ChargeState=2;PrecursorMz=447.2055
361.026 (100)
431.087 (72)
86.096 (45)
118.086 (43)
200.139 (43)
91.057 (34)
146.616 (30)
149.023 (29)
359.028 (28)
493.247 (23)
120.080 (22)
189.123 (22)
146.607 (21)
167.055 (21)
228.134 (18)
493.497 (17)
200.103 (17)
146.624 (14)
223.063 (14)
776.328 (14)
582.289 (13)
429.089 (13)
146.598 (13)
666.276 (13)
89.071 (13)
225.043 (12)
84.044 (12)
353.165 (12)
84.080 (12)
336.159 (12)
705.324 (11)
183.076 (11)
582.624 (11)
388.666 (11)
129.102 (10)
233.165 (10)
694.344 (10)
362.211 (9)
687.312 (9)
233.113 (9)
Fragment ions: {"y(1)": 118.086, "y(2)": 233.113, "y(7)": 666.276, "b(2)": 228.134, "b(8)": 776.328, "a(2)": 200.139, "Imm-L/I": 86.096}
Potential peptides:
- LNGM[+15.9949]TGADV - 40%
- NIASGM[+15.9949]ADV - 15%
The fragments do not clearly separate these candidates.

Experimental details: Sample origin: Homo sapiens. The sample: run type: fraction series; strain: SK-N-MC expressing HLA-A*02:01; material: cells; health: Ewing sarcoma; treatment: interferon gamma; dose: 100 IU/mL; time: 24 h; extract: HLA class I peptides (bb7.2 immunoprecipitation); fraction: 6. The peptides were analyzed without enzymatic digestion. The peptide ions were fragmented by HCD; the mass spectrometer was Orbitrap Fusion.